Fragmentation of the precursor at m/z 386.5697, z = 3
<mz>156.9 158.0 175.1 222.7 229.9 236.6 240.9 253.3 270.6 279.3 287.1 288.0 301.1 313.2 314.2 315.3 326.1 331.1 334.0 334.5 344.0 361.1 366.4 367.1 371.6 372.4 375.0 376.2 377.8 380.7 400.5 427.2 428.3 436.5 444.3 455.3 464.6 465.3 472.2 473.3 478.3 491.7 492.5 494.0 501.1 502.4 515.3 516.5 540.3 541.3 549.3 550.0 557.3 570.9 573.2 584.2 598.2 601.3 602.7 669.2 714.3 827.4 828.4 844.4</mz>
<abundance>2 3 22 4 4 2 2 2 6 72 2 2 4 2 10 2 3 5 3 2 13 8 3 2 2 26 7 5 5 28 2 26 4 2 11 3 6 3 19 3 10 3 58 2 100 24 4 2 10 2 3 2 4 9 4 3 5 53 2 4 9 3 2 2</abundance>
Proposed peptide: (tmt)-GGQELIRR (0.99)
Mods: a TMT 6/10/11-plex tag on the N-terminus
Formula: C46[13C]4H89N16[15N]O14
Theoretical neutral mass: 1156.6879 Da
Explained intensity: 55%
Annotated peaks:
m/z 279.3: y4++
m/z 492.5: b7++
m/z 601.3: b4
m/z 380.7: precursor-H2O+++
m/z 427.2: y3-NH3 or y7-H2O++
m/z 175.1: y1
m/z 472.2: b3
m/z 344.0: y5++
m/z 444.3: y3
m/z 314.2: y2-NH3
m/z 540.3: y4-NH3
m/z 714.3: b5
m/z 331.1: y2
m/z 557.3: y4
m/z 301.1: b4++
m/z 827.4: b6
m/z 326.1: b2-H2O
m/z 473.3: b3 iso1
m/z 541.3: y4-NH3 iso1
m/z 287.1: b1

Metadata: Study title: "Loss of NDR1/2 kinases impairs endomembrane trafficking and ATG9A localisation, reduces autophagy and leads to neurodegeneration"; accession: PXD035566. Material from Mus musculus was analysed. Recorded for this sample: strain: C57BL/6J background; material: hippocampus; time: postnatal day 20; extract: total proteome (phospho-enrichment flow-through), high-pH reversed-phase fraction; tmt mix: 5 control and 5 Ndr1/2 double knockout hippocampi; fraction: high-pH fraction 4. For digestion, trypsin was used. MS/MS on Orbitrap Eclipse, fragmentation by CID. Fragment m/z values are accurate only to about 0.5.